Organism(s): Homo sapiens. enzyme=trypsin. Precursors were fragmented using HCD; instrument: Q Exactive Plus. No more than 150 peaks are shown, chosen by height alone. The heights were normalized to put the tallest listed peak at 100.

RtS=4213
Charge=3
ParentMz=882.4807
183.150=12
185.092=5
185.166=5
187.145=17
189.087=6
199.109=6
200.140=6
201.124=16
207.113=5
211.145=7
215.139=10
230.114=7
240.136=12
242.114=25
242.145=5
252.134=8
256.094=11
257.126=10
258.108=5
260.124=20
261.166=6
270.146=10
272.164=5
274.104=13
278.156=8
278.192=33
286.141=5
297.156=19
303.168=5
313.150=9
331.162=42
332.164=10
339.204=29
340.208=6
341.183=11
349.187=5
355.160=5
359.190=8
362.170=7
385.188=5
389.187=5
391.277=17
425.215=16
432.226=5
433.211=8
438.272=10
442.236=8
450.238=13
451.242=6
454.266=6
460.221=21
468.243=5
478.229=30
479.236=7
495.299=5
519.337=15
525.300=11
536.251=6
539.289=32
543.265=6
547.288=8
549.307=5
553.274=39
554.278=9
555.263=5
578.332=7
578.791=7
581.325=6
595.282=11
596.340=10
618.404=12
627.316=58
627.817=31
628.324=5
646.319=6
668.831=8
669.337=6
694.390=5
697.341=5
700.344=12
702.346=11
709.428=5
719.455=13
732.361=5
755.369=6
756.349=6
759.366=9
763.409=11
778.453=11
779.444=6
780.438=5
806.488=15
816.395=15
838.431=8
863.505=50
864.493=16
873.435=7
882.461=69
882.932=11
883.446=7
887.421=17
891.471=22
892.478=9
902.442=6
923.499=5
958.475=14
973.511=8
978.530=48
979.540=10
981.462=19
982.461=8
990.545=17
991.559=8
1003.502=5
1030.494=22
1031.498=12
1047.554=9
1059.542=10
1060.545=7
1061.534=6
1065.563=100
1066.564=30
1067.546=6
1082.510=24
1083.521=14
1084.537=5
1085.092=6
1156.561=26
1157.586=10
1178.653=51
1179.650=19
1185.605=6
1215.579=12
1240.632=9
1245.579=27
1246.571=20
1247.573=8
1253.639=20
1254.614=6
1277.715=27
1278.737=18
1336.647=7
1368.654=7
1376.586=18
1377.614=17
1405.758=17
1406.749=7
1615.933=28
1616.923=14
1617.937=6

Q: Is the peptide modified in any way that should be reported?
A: Yes, record a heavy SILAC label on R25.

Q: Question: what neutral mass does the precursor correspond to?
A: 2644.420 Da, which is the difference m/z − 1.00728 multiplied by 3.

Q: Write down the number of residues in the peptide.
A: The peptide is 25 residues long.

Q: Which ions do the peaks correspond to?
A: PL-CO internal 183.15 | b2 189.09 | LS internal 201.12 | PL internal 211.15 | SAA internal 230.11 | b3-H2O 242.11 | QQ internal 257.13 | b3 260.12 | y2-NH3 261.17 | y2 278.19 | PAQ internal 297.16 | a4 303.17 | b4-H2O 313.15 | b4 331.16 | b4 iso1 332.16 | QPL internal 339.20 | QPL internal iso1 340.21 | y3 391.28 | PAQQ internal 425.22 | PLQV internal 438.27 | a5 450.24 | a5 iso1 451.24 | b5-H2O 460.22 | b5 478.23 | b5 iso1 479.24 | y4 519.34 | PAQQQ internal 553.27 | PAQQQ internal iso1 554.28 | y5 618.40 | b7 646.32 | y13-H2O++ 694.39 | y6 719.46 | y7 806.49 | y8 863.51 | b9 902.44 | y9 978.53 | y9 iso1 979.54 | b10 1030.49 | b10 iso1 1031.50 | y10-H2O 1047.55 | y10 1065.56 | y10 iso1 1066.56 | y11 1178.65 | y11 iso1 1179.65 | b12 1240.63 | y12 1277.72 | y13 1405.76

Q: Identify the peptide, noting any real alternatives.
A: TSAAFPAQQQPLQVLSDGSTVQLPR[+6.0201] [very likely]

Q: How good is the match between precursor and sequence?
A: A theoretical m/z of 882.4711 puts the error at +10.8 ppm.

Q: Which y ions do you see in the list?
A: y2, y3, y4, y5, y6, y7, y8, y9, y10, y11, y12 and y13.

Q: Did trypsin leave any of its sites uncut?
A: There are none.